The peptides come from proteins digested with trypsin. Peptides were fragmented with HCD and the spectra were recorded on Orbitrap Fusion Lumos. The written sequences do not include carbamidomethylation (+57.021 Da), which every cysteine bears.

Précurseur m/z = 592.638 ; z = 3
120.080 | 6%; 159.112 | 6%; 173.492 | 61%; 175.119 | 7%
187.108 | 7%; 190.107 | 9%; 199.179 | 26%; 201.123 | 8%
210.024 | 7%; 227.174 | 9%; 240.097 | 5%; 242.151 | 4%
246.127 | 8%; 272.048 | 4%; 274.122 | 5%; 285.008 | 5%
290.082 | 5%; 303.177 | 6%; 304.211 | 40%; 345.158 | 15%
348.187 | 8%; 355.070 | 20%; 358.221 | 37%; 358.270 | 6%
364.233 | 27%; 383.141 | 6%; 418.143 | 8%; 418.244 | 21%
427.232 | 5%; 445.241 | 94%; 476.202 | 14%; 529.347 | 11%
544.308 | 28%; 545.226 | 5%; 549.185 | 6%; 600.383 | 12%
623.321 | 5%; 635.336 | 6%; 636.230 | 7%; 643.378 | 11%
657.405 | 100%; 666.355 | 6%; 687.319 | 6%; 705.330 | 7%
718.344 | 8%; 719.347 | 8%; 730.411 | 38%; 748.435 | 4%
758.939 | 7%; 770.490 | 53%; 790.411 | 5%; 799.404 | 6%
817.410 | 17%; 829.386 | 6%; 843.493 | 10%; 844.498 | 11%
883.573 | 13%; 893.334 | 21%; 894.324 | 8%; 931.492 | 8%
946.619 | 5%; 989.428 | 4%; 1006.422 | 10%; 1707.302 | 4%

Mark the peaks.
175.119 y_1 +R | 303.177 y_2 +Q | 529.347 y_4 +LL | 600.383 y_5 +A | 657.405 y_6 +G | 770.490 y_7 +L | 883.573 y_8 +I | 274.122 b_2 +CL | 345.158 b_3 +A | 476.202 b_4 +M | 636.230 b_5 +C | 893.334 b_7 +EQ | 1006.422 b_8 +I | 246.127 a_2 | 242.151 int(LGA) | 418.143 int(CEQ)

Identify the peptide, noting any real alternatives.
CLAMCEQILGALLQR
Reliability: 99%
Could also be: none in contention